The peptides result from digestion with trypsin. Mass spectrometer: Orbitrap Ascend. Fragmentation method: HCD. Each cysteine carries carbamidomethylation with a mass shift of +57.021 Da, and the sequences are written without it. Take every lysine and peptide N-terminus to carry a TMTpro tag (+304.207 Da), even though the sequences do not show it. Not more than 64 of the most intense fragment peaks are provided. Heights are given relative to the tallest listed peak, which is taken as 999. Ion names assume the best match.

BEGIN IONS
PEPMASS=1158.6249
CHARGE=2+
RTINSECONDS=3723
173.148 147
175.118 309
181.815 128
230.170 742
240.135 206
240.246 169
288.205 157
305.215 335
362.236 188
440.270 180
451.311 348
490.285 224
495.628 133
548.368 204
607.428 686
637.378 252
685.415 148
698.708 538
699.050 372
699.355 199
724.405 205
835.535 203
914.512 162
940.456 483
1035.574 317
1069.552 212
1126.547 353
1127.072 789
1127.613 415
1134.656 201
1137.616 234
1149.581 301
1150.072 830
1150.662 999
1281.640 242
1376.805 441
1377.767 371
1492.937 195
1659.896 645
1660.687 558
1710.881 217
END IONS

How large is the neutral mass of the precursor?
Take the m/z, subtract 1.00728, multiply what remains by 2, and you get 2315.235 Da.

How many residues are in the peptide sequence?
It contains 15 residues.

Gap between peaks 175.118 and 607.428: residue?
The peaks are 432.310 apart, matching lysine (K) with a TMTpro tag with residue mass 432.302.

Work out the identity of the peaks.
  175.118 y1+ +R
  607.428 y2+ +K
  835.535 y4+ +VE
  1376.805 y9+
  362.236 b1+ +G
  490.285 b2+ +Q
  724.405 b4+ +FS
  940.456 b6+ +TD
  1281.640 b9+ +ELV
  305.215 whole tag

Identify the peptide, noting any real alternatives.
1. GQFSTDELVAEVEKR (99%)

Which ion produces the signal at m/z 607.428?
The signal at m/z 607.428 is annotated y2+: the last 2 residues (KR), charge 1+.

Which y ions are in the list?
y1, y2, y4 and y9.

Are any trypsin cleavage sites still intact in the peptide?
It contains 1, located after K14.

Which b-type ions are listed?
b1, b2, b4, b6 and b9.